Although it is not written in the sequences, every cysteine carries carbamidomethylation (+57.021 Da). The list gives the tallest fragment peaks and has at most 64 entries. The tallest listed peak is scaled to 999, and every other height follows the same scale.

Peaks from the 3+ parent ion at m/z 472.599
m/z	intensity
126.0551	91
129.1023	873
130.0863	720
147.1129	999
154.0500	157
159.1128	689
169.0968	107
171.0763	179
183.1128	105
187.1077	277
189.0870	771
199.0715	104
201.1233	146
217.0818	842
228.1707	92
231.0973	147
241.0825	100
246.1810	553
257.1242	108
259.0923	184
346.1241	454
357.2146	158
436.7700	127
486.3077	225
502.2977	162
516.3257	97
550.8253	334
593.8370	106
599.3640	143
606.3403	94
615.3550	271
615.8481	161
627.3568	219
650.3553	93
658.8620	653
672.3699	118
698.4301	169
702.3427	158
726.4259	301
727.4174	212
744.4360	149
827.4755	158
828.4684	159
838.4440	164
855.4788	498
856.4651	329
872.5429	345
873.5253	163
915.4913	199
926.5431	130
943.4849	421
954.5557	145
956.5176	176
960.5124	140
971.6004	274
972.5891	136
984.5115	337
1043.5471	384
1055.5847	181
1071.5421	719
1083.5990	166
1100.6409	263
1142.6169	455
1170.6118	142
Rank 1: VSEEVTRLGAQVK - 99%
Chemical formula: C60H106N18O21; Theoretical neutral mass: 1414.7780 Da; Share of listed intensity explained: 44%; Cleavages seen: 8 of 12; Measured neutral mass: 1414.775 Da
Ion assignments:
147.1129: y_1
246.1810: y_2
502.2977: y_5
436.7700: y_8++
971.6004: y_9
486.3077: y_9++
1100.6409: y_10
550.8253: y_10++
658.8620: y_12++
187.1077: b_2
1170.6118: b_11
129.1023: y_1-H2O
130.0863: y_1-NH3
228.1707: y_2-H2O
357.2146: y_3-NH3
606.3403: y_11-H2O++
650.3553: y_12-NH3++
169.0968: b_2-H2O
159.1128: a_2
1142.6169: a_11
257.1242: internal-GAQ
346.1241: internal-SEE

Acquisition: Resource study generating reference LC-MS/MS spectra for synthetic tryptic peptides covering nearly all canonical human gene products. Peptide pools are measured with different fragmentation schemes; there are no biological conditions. Fragmentation technique: HCD. Material: synthetic peptides.